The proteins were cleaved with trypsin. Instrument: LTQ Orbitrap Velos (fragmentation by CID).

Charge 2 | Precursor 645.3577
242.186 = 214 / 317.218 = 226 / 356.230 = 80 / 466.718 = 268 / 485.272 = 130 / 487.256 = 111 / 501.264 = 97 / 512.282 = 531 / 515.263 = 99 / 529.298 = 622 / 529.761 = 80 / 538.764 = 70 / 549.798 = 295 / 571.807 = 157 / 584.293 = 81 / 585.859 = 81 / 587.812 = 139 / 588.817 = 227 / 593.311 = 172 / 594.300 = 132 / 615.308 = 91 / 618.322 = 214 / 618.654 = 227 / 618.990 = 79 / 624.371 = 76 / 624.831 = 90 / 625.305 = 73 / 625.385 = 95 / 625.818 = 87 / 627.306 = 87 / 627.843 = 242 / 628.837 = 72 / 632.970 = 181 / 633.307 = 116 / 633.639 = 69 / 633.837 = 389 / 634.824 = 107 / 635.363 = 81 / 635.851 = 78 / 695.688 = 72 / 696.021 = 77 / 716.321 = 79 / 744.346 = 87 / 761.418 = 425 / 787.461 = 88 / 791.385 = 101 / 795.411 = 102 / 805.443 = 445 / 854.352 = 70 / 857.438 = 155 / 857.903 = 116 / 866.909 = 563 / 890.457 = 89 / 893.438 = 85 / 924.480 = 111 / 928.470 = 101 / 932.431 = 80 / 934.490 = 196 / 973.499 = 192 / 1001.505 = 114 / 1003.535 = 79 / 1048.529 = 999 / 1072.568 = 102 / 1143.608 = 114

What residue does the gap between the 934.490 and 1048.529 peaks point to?
The observed gap, 114.039, agrees with the residue mass of asparagine (N), 114.043.

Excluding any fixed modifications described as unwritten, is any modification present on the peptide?
None.

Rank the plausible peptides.
LKNEYLPDVAK - 99%

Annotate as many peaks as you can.
m/z 1048.529: y9
m/z 529.298: y5
m/z 805.443: y7
m/z 761.418: b6
m/z 588.817: y10^2+
m/z 317.218: y3
m/z 242.186: b2
m/z 934.490: y8
m/z 973.499: b8
m/z 485.272: b4
m/z 1143.608: b10
m/z 487.256: b8^2+
m/z 1072.568: b9
m/z 356.230: b3
m/z 624.371: y6-H2O

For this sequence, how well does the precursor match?
The theoretical value, m/z 645.3586, yields a relative error of -1.4 ppm.

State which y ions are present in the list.
y3, y5, y7, y8, y9 and y10.

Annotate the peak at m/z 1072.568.
Peak at m/z 1072.568, assigned b9: the first 9 residues (LKNEYLPDV), charge 1+.

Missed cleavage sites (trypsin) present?
Missed after K2; count 1.